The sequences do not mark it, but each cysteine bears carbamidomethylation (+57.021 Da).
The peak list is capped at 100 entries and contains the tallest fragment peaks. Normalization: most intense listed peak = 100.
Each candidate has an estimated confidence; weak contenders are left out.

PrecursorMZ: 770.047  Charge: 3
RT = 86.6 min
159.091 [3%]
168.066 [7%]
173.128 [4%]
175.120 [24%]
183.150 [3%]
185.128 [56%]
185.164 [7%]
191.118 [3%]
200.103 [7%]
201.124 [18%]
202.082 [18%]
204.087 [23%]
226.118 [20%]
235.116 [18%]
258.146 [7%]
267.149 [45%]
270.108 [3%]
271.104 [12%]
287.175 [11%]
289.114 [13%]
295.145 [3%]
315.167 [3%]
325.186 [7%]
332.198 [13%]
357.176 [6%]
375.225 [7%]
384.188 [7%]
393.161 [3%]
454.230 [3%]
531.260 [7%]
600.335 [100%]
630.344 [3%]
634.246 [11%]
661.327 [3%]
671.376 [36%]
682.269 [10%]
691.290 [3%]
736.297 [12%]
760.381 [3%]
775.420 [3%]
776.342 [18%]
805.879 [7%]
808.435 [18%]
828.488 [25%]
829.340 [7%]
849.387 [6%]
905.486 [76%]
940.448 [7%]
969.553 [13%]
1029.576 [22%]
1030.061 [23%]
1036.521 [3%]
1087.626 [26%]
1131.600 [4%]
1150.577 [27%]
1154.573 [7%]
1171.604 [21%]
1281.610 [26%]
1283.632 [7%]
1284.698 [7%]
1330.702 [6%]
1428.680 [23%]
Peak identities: 600.335 -> y5, 905.486 -> y8, 185.128 -> b2, 267.149 -> internal FF-CO, 671.376 -> y6, 1150.577 -> y10, 1281.610 -> y11, 1428.680 -> y12, 226.118 -> internal PQ, 808.435 -> y7, 202.082 -> internal SN, 201.124 -> internal SL, 289.114 -> internal SNS, 332.198 -> b3, 271.104 -> internal SNS-H2O, 1154.573 -> precursor^2, 375.225 -> y3, 258.146 -> y2-H2O, 325.186 -> internal PQV, 357.176 -> internal QVE, 173.128 -> internal SL-CO, 295.145 -> internal FF, 1036.521 -> y9, 454.230 -> internal PQVE, 393.161 -> internal FMN, 315.167 -> internal NSL
Ranking:
* IAFFSNSLFMNMPHAPQVEK: 0.99
Modifications: none
Matched intensity: 60%

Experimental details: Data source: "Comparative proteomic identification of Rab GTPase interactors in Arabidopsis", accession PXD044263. Sample: Arabidopsis thaliana. Recorded for this sample: strain: Col-0; material: roots; treatment: naphthyl acetic acid; dose: 5 µM; time: 3 days after treatment (17 days growth); medium: 0.3x Murashige and Skoog, 1% sucrose, liquid; extract: anti-GFP co-immunoprecipitation of crosslinked microsomes. The proteins were cleaved with trypsin. Which instrument? Q Exactive.